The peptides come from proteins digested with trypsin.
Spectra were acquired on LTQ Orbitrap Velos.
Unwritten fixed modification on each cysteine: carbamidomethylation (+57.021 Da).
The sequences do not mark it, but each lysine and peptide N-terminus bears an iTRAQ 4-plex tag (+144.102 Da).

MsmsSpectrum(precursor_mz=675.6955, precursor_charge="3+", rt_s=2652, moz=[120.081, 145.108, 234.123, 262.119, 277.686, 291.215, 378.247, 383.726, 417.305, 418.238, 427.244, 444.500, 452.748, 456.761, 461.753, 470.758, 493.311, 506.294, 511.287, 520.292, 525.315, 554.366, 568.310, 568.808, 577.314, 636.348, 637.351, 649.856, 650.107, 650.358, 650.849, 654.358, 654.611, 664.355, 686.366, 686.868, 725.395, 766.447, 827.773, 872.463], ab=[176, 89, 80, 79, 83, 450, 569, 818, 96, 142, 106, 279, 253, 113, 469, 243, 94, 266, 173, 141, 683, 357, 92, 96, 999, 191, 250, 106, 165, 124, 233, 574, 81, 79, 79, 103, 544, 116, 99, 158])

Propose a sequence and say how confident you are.
KHPDSSVNFAEFSK (very high, 99%)

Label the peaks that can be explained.
immonium F: 120.08
tag ion: 145.11
int NF-CO: 234.12
int NF: 262.12
b2(2+): 277.69
y1: 291.22
y2: 378.25
b4(2+): 383.73
b1: 417.31
b5-H2O(2+): 418.24
b5(2+): 427.24
b6-H2O(2+): 461.75
b6(2+): 470.76
b7-H2O(2+): 511.29
b7(2+): 520.29
y3: 525.32
b2: 554.37
b8-H2O(2+): 568.31
b8-H2O(2+) M+1: 568.81
b8(2+): 577.31
y4-H2O: 636.35
b9(2+): 650.85
y4: 654.36
b10(2+): 686.37
b10(2+) M+1: 686.87
y5: 725.40
b4: 766.45
y6: 872.46